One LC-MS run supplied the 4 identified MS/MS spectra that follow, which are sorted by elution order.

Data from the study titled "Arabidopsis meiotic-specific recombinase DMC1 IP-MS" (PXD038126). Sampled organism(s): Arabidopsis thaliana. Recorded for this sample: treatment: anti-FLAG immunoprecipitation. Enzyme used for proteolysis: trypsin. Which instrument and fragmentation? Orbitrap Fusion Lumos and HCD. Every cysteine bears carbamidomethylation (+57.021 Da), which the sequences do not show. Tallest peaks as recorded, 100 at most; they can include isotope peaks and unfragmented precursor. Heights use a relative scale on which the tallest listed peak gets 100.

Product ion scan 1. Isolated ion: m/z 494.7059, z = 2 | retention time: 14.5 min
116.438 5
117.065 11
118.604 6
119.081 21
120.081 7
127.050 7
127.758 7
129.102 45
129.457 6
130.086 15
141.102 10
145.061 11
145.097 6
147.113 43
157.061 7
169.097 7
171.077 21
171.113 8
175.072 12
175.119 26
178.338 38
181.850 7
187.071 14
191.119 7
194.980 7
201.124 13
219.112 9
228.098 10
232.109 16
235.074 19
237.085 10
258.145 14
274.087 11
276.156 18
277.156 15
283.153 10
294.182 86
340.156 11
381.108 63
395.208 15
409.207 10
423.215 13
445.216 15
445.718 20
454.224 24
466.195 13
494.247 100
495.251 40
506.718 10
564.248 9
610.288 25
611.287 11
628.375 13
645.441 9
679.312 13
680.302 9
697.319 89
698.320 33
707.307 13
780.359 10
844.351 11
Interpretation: GSM(ox)SSNDFK (prob. 0.99)
Fragment matches: 117.065 (a2); 120.081 (immonium F); 127.050 (b2-H2O); 129.102 (y1-H2O); 130.086 (y1-NH3); 145.061 (b2); 147.113 (y1); 228.098 (b3-CH4SO); 274.087 (b3-H2O); 294.182 (y2); 340.156 (y6-H2O^2+); 409.207 (y3); 466.195 (y8^2+); 610.288 (y5); 611.287 (y5 iso1); 679.312 (y6-H2O); 680.302 (y6-NH3); 697.319 (y6); 698.320 (y6 iso1); 780.359 (y7-CH4SO); 844.351 (y7)

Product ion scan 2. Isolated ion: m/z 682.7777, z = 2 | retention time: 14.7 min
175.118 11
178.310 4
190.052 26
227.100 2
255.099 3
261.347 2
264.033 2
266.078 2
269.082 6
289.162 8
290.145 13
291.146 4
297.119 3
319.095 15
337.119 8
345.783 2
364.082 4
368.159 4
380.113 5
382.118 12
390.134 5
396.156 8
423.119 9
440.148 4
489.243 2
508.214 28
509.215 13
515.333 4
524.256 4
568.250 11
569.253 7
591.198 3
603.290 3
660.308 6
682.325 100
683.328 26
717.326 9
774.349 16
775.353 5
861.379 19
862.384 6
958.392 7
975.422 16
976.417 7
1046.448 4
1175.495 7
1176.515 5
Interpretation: (ac)-M(ox)EANSGGGGGAEGGR (prob. 0.99)
Fragment matches: 175.118 (y1); 190.052 (b1); 255.099 (b2-CH4SO); 289.162 (y3); 319.095 (b2); 390.134 (b3); 489.243 (y5); 591.198 (b5); 603.290 (y7); 660.308 (y8); 717.326 (y9); 774.349 (y10); 775.353 (y10 iso1); 861.379 (y11); 862.384 (y11 iso1); 958.392 (y12-NH3); 975.422 (y12); 1046.448 (y13); 1175.495 (y14)

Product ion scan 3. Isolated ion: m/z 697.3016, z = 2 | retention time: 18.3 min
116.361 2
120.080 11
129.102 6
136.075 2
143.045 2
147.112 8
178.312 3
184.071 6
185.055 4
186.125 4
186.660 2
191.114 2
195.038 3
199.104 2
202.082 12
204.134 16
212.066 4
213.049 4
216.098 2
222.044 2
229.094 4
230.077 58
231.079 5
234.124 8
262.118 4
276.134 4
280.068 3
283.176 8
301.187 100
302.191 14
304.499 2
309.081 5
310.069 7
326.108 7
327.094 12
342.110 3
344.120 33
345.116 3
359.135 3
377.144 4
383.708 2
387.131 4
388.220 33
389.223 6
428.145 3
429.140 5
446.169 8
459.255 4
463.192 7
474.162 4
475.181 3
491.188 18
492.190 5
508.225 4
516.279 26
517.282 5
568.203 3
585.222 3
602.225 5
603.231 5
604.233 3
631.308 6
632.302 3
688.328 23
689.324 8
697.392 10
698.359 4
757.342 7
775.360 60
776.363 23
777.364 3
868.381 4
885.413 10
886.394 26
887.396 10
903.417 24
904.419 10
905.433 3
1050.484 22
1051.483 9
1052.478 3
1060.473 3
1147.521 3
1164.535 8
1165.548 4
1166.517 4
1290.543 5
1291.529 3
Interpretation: NDNFQSGDGASPGK (prob. 0.99)
Fragment matches: 120.080 (immonium F); 129.102 (y1-H2O); 147.112 (y1); 186.125 (y2-H2O); 202.082 (a2); 204.134 (y2); 212.066 (b2-H2O); 213.049 (b2-NH3); 216.098 (int. QS); 230.077 (b2); 231.079 (b2 iso1); 234.124 (int. NF-CO); 262.118 (int. NF); 276.134 (int. FQ); 283.176 (y3-H2O); 301.187 (y3); 302.191 (y3 iso1); 326.108 (b3-H2O); 327.094 (b3-NH3); 344.120 (b3); 377.144 (int. DNF); 388.220 (y4); 389.223 (y4 iso1); 459.255 (y5); 463.192 (a4); 474.162 (b4-NH3); 491.188 (b4); 492.190 (b4 iso1); 516.279 (y6); 517.282 (y6 iso1); 602.225 (b5-NH3); 631.308 (y7); 688.328 (y8); 757.342 (y9-H2O); 775.360 (y9); 776.363 (y9 iso1); 777.364 (y9 iso2); 885.413 (y10-H2O); 886.394 (y10-NH3); 887.396 (y10-NH3 iso1); 903.417 (y10); 904.419 (y10 iso1); 1050.484 (y11); 1051.483 (y11 iso1); 1052.478 (y11 iso2); 1164.535 (y12); 1165.548 (y12 iso1)

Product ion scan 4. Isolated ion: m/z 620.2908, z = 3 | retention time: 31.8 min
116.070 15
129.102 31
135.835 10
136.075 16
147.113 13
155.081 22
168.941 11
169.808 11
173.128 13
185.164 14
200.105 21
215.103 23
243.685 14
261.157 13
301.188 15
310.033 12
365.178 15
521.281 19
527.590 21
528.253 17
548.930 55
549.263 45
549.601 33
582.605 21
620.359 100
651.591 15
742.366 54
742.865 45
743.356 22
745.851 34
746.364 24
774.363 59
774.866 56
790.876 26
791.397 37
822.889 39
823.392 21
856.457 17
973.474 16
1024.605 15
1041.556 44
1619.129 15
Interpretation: (ac)-ATPGASSARDEFVYM(ox)AK (prob. 0.90)
Fragment matches: 129.102 (y1-H2O); 136.075 (immonium Y); 147.113 (y1); 215.103 (b2); 301.188 (y3-CH4SO); 528.253 (y4); 548.930 (y15^3+); 549.263 (y15^3+ iso1); 549.601 (y15^3+ iso2); 742.366 (y14-CH4SO^2+); 742.865 (y14-CH4SO^2+ iso1); 745.851 (y13^2+); 774.363 (y14^2+); 774.866 (y14^2+ iso1); 822.889 (y15^2+); 823.392 (y15^2+ iso1)